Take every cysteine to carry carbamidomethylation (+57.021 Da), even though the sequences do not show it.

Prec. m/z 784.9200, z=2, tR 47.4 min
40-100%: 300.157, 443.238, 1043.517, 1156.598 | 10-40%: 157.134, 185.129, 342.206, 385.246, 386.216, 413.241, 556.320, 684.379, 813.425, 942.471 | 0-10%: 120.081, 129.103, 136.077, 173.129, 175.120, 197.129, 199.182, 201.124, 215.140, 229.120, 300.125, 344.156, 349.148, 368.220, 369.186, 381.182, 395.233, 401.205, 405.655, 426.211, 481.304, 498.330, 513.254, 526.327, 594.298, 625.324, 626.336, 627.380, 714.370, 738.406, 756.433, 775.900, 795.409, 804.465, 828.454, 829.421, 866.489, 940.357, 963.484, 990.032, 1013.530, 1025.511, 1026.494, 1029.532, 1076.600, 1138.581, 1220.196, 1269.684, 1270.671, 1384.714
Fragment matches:
  175.120 y_1
  386.216 y_3
  443.238 y_4
  556.320 y_5
  684.379 y_6
  813.425 y_7
  942.471 y_8
  1043.517 y_9
  1156.598 y_10
  1269.684 y_11
  1384.714 y_12
  185.129 b_2
  300.157 b_3
  413.241 b_4
  526.327 b_5
  627.380 b_6
  369.186 y_3-NH3
  426.211 y_4-NH3
  795.409 y_7-H2O
  1025.511 y_9-H2O
  1026.494 y_9-NH3
  513.254 y_9-H2O^2
  1138.581 y_10-H2O
  626.336 y_11-H2O^2
  395.233 b_4-H2O
  738.406 b_7-H2O
  157.134 a_2
  385.246 a_4
  498.330 a_5
  197.129 int LT-H2O
  201.124 int LD-CO
  215.140 int LT
  229.120 int LD
  342.206 int LDL
Proposed peptide: ALDLLTEEQIGPNR (confidence 99%)
Formula: C67H113N19O24 | Calculated mass: 1567.8206 Da | Precursor mass error: +3.1 ppm | Matched intensity: 87% | From protein: Nocturnin (NOCT, Q9UK39) | Residues: 391-404 | Order not shown by the fragments: A1-L2, P12-N13

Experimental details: The biological source of the sample is Homo sapiens. The spectra were recorded with HCD fragmentation.